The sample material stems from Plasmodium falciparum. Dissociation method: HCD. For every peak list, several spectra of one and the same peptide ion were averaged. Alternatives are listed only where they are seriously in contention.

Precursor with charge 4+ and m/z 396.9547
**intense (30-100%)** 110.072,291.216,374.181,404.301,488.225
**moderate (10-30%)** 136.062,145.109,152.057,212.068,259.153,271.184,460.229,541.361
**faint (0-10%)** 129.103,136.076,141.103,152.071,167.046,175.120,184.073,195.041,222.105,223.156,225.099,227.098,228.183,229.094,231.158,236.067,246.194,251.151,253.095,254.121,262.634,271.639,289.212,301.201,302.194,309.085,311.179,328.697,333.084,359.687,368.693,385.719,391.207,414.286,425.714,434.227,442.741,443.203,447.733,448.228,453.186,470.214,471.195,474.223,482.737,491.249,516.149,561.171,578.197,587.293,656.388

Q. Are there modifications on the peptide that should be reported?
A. Yes; an iTRAQ 4-plex tag on the N-terminus and an iTRAQ 4-plex tag on K11.

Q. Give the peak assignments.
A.
y1	291.216
y2	404.301
y3	541.361
y3++	271.184
y4	656.388
y4++	328.697
y5++	385.719
y6++	442.741
b1	259.153
b2	374.181
b3	488.225
b4	587.293
y6-NH3++	434.227
y7-NH3++	491.249
b3-H2O	470.214
b3-NH3	471.195
a1	231.158
a3	460.229
int. HI-CO	223.156
int. DH-CO	225.099
int. NN	229.094
int. HI	251.151
int. DH	253.095
imm H	110.072
intact tag	145.109

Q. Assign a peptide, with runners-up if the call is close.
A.
- (itraq4)-NDNVNNNDHIK(itraq4)	confident, 99%

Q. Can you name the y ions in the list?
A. y1, y2, y3, y4, y5 and y6.

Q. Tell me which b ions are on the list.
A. b1, b2, b3 and b4.